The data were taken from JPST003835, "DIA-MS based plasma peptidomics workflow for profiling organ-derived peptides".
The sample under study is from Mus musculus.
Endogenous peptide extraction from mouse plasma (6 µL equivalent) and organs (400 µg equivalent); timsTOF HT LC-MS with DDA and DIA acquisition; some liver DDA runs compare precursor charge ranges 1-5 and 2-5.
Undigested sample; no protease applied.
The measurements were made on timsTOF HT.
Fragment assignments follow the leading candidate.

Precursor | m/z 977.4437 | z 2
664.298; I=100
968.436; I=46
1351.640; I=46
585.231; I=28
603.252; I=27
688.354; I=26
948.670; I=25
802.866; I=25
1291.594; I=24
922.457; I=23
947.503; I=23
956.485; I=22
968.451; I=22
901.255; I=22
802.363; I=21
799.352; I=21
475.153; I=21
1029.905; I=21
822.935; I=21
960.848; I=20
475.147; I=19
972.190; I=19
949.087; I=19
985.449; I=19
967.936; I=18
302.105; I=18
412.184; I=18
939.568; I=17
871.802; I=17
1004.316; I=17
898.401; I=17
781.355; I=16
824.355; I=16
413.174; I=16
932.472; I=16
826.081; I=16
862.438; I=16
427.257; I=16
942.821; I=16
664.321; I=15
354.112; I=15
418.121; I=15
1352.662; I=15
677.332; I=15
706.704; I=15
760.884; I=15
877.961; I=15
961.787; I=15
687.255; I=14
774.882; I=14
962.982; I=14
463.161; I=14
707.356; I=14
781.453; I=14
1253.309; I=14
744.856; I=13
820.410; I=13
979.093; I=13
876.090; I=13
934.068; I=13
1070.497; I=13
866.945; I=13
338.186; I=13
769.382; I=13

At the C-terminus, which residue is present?
Q, that is, glutamine.

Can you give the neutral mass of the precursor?
Take the m/z, subtract 1.00728, multiply what remains by 2, and you get 1952.873 Da.

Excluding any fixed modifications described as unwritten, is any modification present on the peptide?
Reportable modification: yes; acetylation on the N-terminus.

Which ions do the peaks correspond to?
664.298	y6+
968.436	prec-H2O++
1351.640	y12+
585.231	b5-H2O+
603.252	b5+
688.354	PVWAPH internal
802.866	b14++ 13C
802.363	b14++
799.352	b7+
475.147	b4+
985.449	b8+
898.401	y8+
781.355	b7-H2O+
418.121	b3+
744.856	b13++

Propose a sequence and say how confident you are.
(+42.01)-MEDGKPVWAPHPTDGFQ - 0.99

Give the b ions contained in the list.
b3, b4, b5, b7, b8, b13 and b14.